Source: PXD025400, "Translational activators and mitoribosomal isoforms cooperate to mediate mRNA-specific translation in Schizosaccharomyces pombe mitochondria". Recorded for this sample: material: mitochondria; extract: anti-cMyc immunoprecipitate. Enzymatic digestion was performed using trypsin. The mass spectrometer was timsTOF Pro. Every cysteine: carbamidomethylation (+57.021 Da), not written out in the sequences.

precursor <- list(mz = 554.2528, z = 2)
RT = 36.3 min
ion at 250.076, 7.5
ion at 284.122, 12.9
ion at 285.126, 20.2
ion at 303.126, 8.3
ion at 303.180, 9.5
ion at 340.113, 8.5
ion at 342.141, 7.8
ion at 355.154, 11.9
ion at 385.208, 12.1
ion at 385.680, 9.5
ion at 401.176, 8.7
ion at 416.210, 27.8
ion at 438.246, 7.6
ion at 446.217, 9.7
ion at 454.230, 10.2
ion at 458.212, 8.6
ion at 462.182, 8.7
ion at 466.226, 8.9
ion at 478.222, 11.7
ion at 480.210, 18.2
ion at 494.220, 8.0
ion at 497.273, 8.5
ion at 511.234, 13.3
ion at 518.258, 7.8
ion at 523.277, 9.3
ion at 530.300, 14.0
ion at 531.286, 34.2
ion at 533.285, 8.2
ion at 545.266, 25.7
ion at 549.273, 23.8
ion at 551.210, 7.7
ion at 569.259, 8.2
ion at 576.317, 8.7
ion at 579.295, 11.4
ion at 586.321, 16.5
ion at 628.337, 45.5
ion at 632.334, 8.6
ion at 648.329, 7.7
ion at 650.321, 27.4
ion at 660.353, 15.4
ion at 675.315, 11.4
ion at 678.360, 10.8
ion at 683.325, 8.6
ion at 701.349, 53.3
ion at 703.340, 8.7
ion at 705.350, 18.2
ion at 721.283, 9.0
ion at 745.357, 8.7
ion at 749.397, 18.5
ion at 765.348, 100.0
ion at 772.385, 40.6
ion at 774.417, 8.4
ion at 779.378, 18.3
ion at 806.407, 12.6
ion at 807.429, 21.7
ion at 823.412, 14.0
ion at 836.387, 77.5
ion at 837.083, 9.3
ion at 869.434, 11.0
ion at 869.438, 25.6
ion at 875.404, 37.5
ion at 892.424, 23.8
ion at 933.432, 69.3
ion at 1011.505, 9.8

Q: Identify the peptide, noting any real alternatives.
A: SSPADAVDM(ox)AK (near certain)

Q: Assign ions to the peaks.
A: {"y7": 765.35, "y8": 836.39, "y9": 933.43, "y7-CH4SO": 701.35, "y8-CH4SO": 772.39, "y6": 650.32, "y9-CH4SO": 869.44, "y4": 480.21, "y6-CH4SO": 586.32, "internal PADAV": 454.23, "y9-H2O++": 458.21, "internal PADAVD": 569.26}